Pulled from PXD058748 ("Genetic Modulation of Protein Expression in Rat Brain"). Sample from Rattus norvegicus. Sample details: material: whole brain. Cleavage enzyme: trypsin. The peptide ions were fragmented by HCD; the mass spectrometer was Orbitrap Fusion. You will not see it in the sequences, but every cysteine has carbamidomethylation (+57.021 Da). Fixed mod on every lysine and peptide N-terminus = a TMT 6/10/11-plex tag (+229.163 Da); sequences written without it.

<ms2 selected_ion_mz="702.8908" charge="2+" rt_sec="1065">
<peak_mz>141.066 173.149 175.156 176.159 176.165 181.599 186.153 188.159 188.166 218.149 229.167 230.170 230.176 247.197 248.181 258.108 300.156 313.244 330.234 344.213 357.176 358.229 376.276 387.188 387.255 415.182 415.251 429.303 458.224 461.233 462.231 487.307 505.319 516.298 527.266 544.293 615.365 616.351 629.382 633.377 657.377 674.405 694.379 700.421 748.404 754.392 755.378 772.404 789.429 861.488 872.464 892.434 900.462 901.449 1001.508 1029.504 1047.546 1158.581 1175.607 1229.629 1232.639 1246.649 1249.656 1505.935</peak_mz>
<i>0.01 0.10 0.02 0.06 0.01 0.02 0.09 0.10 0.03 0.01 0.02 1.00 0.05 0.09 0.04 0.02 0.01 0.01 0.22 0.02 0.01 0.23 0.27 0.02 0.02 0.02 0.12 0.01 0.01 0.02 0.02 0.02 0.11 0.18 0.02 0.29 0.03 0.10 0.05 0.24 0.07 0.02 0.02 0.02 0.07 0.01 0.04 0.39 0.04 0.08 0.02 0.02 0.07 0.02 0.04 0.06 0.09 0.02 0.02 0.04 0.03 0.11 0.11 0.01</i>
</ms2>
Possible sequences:
1. QGELDQEK [99%]
Calculated mass: 1403.7662 Da
Precursor mass error: +0.6 ppm
Explained intensity: 76%
Observed mass: 1403.767 Da
Labelled peaks: 376.276 y1 | 505.319 y2 | 633.377 y3 | 748.404 y4 | 861.488 y5 | 1047.546 y7 | 358.229 b1 | 415.251 b2 | 544.293 b3 | 657.377 b4 | 772.404 b5 | 900.462 b6 | 1029.504 b7 | 487.307 y2-18 | 615.365 y3-18 | 616.351 y3-17 | 527.266 b3-17 | 754.392 b5-18 | 755.378 b5-17 | 330.234 a1 | 387.255 a2 | 516.298 a3 | 629.382 a4 | 872.464 a6 | 1001.508 a7 | 694.379 prec-17^2 | 258.108 int. QE | 300.156 int. GEL | 357.176 int. LDQ | 415.182 int. GELD | 230.170 intact tag